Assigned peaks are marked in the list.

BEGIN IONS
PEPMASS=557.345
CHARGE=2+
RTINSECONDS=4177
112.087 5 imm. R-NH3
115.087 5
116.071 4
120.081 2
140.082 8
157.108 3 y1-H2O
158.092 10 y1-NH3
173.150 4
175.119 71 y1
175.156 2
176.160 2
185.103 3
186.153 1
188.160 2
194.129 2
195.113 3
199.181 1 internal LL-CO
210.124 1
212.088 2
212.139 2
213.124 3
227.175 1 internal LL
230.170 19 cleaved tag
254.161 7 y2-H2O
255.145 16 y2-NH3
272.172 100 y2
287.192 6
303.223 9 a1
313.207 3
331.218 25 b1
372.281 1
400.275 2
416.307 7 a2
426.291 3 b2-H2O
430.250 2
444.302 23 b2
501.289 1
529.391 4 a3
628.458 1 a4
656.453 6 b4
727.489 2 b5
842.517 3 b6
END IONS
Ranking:
#1 [+229.1629]-TLLVADPR	confident, 99%
Modifications: a TMT 6/10/11-plex tag on the N-terminus; Calculated mass: 1112.6756 Da; Intensity explained: 84%; Bond coverage: 6 of 7

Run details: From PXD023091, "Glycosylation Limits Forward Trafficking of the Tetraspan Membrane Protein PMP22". The sample material stems from Homo sapiens. Recorded for this sample: strain: HEK293; material: cell lysate; treatment: anti-myc co-immunoprecipitation (PMP22 bait); extract: anti-myc immunoprecipitate; method: TMT 6-plex, MudPIT LC-MS/MS. Digested with trypsin. Fragmentation = HCD.